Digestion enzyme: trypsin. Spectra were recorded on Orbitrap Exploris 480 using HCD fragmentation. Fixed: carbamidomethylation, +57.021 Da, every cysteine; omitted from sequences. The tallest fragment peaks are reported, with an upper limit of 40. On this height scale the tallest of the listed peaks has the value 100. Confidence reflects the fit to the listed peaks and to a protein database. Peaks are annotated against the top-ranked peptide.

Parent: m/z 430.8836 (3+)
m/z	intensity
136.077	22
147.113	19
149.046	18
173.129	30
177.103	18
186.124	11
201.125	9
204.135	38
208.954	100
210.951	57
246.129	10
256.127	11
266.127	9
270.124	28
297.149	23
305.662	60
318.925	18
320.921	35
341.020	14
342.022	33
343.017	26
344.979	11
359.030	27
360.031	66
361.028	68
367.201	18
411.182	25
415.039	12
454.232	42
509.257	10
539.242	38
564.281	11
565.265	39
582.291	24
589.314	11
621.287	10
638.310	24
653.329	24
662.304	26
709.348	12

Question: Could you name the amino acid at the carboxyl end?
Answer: K, lysine.

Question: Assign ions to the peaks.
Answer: 147.113 is y1; 204.135 is y2; 367.201 is y3; 454.232 is y4; 582.291 is y5; 653.329 is y6; 509.257 is y9++; 411.182 is b3; 539.242 is b4; 270.124 is b4++; 638.310 is b5; 709.348 is b6; 186.124 is y2-H2O; 564.281 is y5-H2O; 565.265 is y5-NH3; 621.287 is b5-NH3; 246.129 is a2; 136.077 is imm. Y

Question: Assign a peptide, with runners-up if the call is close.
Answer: CIHQVAQSYGK (near certain, 99%)

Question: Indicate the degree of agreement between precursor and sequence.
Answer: The calculated m/z comes out at 430.8802, for an error of +8.0 ppm.

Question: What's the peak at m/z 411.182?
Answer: Peak m/z 411.182 -> b3: the first 3 residues (CIH), charge 1+.

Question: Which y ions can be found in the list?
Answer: y1, y2, y3, y4, y5, y6 and y9.